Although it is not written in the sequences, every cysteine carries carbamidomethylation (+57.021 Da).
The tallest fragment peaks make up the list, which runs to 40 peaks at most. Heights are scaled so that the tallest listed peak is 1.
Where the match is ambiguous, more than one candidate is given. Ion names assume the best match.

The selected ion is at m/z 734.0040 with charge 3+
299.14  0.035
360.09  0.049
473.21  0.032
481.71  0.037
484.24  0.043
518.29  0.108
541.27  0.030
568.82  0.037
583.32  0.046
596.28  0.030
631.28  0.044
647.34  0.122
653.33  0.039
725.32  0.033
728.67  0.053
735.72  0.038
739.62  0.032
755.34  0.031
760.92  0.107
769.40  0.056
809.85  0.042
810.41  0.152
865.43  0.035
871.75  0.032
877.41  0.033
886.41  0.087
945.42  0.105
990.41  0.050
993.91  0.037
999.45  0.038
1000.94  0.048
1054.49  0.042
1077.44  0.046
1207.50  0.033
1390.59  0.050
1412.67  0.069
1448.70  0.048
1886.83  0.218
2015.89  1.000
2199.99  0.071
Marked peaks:
mz,ion
518.29,y4+
631.28,b11++
647.34,y5+
810.41,y6+
877.41,y14-H2O++
886.41,y14++
999.45,y16-H2O++
1054.49,y8+
1390.59,b12+
1412.67,y11+
1886.83,y15+
2015.89,y16+
Top hit: AIEDDLMKTEDEYETLER, near certain, 99%
PTMs: none
Calculated monoisotopic mass: 2198.9889 Da
Mass error: +0.6 ppm
Cleavages seen: 9 of 17
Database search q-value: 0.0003
Precursor neutral mass: 2198.990 Da
Stretches of unproven order: A1-I2, D5-M7, K8-E10, T15-R18

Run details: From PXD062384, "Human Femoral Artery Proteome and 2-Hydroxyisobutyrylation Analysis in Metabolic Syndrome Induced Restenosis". The sample originates from Homo sapiens. Digestion protease: trypsin. MS/MS acquired on timsTOF Pro. Multiply charged fragments may be listed at their singly charged m/z, since the data were charge-deconvoluted.